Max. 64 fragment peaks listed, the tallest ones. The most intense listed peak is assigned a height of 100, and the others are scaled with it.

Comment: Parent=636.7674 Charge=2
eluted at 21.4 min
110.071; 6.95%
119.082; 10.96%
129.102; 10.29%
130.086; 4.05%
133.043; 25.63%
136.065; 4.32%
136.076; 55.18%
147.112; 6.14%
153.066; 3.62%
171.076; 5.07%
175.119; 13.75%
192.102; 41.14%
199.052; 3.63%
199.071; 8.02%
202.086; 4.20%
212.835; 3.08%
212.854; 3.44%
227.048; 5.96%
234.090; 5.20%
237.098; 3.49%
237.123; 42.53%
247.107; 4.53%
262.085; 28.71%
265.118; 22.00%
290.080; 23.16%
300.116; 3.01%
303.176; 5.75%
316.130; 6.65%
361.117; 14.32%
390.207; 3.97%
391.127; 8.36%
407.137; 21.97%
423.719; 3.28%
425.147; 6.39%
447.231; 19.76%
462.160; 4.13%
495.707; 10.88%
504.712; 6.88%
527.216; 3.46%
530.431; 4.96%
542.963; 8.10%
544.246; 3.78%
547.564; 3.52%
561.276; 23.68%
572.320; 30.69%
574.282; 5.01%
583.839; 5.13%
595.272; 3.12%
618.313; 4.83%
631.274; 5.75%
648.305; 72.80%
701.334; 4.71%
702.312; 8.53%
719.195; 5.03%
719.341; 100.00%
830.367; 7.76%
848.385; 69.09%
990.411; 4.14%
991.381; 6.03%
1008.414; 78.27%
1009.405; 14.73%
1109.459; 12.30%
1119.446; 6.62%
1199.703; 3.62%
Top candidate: YTC[+57.0215]EASNGSGAR - 99%
Molecular formula: C49H77N17O21S
Bonds covered: 10 of 11
Source protein: Myosin light chain kinase, smooth muscle (Mylk, Q6PDN3)
Fragment annotation: 175.119 is y1, 303.176 is y3, 390.207 is y4, 447.231 is y5, 561.276 is y6, 648.305 is y7, 719.341 is y8, 848.385 is y9, 1008.414 is y10, 504.712 is y10²⁺, 1109.459 is y11, 265.118 is b2, 425.147 is b3, 544.246 is y6-NH3, 631.274 is y7-NH3, 701.334 is y8-H2O, 702.312 is y8-NH3, 830.367 is y9-H2O, 990.411 is y10-H2O, 991.381 is y10-NH3, 495.707 is y10-H2O²⁺, 247.107 is b2-H2O, 407.137 is b3-H2O, 237.123 is a2, 234.090 is internal TC[+57.0215]-CO, 262.085 is internal TC[+57.0215], 290.080 is internal C[+57.0215]E, 361.117 is internal C[+57.0215]EA, 391.127 is internal TC[+57.0215]E, 133.043 is immonium C(cam), 136.076 is immonium Y

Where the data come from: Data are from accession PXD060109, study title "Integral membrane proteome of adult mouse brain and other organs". Organism: Mus musculus. Recorded for this sample: genotype: wild type; material: lung; extract: integral membrane fraction (carbonate-extracted); time: adult. Proteolysis: trypsin.